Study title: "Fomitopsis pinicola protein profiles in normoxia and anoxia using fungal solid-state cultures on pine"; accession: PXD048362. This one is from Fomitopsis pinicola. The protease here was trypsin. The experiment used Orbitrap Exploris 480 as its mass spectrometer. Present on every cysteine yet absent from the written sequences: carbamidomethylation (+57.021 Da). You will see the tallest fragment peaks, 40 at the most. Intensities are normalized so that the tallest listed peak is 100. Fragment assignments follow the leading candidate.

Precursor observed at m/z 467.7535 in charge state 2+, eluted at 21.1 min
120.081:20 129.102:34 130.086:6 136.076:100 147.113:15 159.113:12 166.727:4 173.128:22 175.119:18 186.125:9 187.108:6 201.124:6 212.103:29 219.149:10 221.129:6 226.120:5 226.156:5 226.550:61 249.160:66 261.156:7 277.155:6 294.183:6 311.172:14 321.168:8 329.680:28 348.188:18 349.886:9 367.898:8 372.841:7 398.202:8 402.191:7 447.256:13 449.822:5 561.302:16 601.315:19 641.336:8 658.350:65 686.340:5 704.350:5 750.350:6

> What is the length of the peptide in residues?
It has 8 residues.

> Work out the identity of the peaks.
147.113 is y(1) +K, 261.156 is y(2) +N, 348.188 is y(3) +S, 447.256 is y(4) +V, 561.302 is y(5) +N, 658.350 is y(6) +P, 329.680 is y(6)++, 277.155 is b(2) +LY, 129.102 is y(1)-H2O, 130.086 is y(1)-NH3, 321.168 is y(6)-NH3++, 249.160 is a(2), 159.113 is int(VS-CO), 187.108 is int(VS), 212.103 is int(PN), 311.172 is int(PNV), 398.202 is int(PNVS), 136.076 is imm(Y)

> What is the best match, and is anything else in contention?
LYPNVSNK (0.99)

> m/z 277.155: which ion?
The peak at m/z 277.155 is the ion b(2), which here means the first 2 residues (LY), charge 1+.

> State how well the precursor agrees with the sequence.
Theoretical m/z 467.7533; mass error +0.5 ppm.

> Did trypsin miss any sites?
None were missed.

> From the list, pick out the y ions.
y1, y2, y3, y4, y5 and y6.